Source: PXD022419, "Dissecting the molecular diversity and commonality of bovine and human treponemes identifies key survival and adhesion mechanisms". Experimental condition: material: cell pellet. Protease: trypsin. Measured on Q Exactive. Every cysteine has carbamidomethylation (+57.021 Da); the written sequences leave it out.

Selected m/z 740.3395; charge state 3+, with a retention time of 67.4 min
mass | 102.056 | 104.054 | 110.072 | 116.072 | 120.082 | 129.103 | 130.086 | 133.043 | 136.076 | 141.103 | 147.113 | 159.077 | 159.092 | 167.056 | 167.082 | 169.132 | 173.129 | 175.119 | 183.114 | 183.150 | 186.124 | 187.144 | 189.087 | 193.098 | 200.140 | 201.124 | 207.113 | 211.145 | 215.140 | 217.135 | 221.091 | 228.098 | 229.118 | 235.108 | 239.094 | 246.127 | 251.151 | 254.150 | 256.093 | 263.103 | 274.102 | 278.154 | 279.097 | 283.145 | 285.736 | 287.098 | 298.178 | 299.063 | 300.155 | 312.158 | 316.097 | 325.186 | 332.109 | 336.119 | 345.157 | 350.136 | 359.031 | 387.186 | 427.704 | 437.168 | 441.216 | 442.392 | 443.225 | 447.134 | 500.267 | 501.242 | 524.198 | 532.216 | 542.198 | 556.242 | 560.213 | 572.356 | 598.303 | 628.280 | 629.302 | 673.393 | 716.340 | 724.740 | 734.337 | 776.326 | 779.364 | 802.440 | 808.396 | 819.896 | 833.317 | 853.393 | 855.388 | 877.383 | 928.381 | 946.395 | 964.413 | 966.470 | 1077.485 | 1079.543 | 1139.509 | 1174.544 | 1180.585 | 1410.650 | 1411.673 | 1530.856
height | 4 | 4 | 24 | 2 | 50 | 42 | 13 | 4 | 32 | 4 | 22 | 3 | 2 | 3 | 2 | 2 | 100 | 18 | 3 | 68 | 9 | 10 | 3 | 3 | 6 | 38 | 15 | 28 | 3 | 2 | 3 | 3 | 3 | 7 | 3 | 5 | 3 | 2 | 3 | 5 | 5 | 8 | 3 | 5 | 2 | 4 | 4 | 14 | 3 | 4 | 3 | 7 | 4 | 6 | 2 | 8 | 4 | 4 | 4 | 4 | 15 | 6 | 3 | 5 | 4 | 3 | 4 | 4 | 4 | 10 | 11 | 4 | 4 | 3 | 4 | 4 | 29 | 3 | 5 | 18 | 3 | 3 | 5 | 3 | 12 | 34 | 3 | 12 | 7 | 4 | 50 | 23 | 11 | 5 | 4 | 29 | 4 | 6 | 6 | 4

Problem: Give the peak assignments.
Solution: 147.113 is y1, 278.154 is y2, 441.216 is y3, 556.242 is y4, 776.326 is y6, 877.383 is y7, 964.413 is y8, 1077.485 is y9, 1174.544 is y10, 287.098 is b4, 447.134 is b5, 560.213 is b6, 833.317 is b9, 946.395 is b10, 129.103 is y1-18, 130.086 is y1-17, 542.198 is b6-18, 928.381 is b10-18, 532.216 is a6, 734.337 is parent-18^3+, 256.093 is internal ASD-18, 274.102 is internal ASD, 298.178 is internal PLS, 336.119 is internal GYD, 345.157 is internal CIA, 437.168 is internal TGYD, 104.054 is Imm-M, 133.043 is Imm-C(cam), 136.076 is Imm-Y

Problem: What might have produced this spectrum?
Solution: GGGDCIASDLVPLSTGYDYMK
Assignment confidence: 99%
Another precursor seems to contribute: SLEGM[Oxidation]KPINVSFDIDDTLLHSSGYFR (4+), giving 175.119 is y1, 201.124 is b2, 387.186 is b4, 629.302 is y5, 716.340 is y6, 853.393 is y7